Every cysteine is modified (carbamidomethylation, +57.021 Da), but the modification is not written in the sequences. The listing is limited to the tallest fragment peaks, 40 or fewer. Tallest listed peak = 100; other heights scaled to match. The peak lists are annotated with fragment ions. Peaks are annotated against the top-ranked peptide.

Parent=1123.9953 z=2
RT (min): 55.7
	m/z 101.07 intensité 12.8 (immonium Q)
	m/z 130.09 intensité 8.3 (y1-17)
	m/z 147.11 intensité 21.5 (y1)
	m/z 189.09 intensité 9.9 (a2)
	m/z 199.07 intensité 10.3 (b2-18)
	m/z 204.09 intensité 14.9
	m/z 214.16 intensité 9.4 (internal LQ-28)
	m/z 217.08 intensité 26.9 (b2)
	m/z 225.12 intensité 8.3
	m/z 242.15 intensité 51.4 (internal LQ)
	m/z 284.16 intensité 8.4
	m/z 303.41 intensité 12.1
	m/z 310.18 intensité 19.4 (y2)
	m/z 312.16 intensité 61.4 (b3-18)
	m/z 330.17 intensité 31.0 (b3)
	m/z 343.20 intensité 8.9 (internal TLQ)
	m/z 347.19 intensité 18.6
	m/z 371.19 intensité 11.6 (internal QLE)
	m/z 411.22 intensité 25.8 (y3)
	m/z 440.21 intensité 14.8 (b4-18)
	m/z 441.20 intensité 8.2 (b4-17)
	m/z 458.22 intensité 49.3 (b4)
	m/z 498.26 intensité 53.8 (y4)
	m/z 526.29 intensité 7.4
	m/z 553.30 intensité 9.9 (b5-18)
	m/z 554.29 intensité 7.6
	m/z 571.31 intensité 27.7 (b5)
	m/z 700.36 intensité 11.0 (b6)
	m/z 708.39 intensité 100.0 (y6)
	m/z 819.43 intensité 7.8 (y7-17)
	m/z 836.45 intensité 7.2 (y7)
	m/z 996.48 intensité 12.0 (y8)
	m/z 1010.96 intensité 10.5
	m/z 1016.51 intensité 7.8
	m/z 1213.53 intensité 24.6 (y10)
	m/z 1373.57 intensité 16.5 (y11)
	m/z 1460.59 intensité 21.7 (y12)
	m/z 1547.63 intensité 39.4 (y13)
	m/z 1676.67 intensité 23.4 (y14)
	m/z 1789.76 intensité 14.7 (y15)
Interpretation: DTLQLESSCGCCQPLSTYK
Estimated confidence: 99%
Other possibilities: none
Mods: only the fixed ones | Molecular formula: C91H147N25O35S3 | Calculated mass: 2245.9654 Da | Precursor error: +4.8 ppm | Intensity explained: 89% | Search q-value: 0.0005 | Protein: Mucin-6 (Muc6, Q80T03) | Residues: 2796-2814 | Protein's organism: Mus musculus | Order not fixed by the main ion series: D1-T2, G10-C11, P14-L15

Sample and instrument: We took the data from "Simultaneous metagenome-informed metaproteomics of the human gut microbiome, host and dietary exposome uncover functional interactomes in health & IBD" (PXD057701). Species in the dataset: Homo sapiens and Mus musculus. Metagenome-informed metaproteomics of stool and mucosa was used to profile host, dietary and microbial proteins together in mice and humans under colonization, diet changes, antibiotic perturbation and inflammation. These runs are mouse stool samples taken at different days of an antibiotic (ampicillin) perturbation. Proteins were cut into peptides with trypsin. Spectra were acquired by HCD fragmentation.